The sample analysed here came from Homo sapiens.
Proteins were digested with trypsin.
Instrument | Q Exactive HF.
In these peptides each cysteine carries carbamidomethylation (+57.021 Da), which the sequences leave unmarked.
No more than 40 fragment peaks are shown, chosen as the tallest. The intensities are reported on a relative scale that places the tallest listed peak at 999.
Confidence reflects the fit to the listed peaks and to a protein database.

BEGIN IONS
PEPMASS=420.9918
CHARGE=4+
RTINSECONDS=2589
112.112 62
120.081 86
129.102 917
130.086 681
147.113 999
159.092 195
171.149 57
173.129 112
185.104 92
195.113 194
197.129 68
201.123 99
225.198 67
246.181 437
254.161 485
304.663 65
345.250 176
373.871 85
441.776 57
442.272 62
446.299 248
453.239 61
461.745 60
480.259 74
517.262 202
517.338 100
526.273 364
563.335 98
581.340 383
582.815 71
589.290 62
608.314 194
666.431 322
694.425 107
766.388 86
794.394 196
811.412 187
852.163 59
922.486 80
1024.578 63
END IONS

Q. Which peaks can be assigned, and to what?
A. y1-H2O (129.102); y1-NH3 (130.086); y1 (147.113); Imm-W (159.092); y3++ (173.129); int. TV (201.123); y2 (246.181); b2 (254.161); b5++ (304.663); y3 (345.250); y4 (446.299); b7-NH3++ (453.239); b7++ (461.745); b4 (480.259); b8-H2O++ (517.262); y5 (517.338); b8++ (526.273); b9++ (582.815); b5 (608.314); b6 (794.394); b7 (922.486)

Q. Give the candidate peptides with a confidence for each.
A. {"PRPEQWKEIATVVK": "confident"}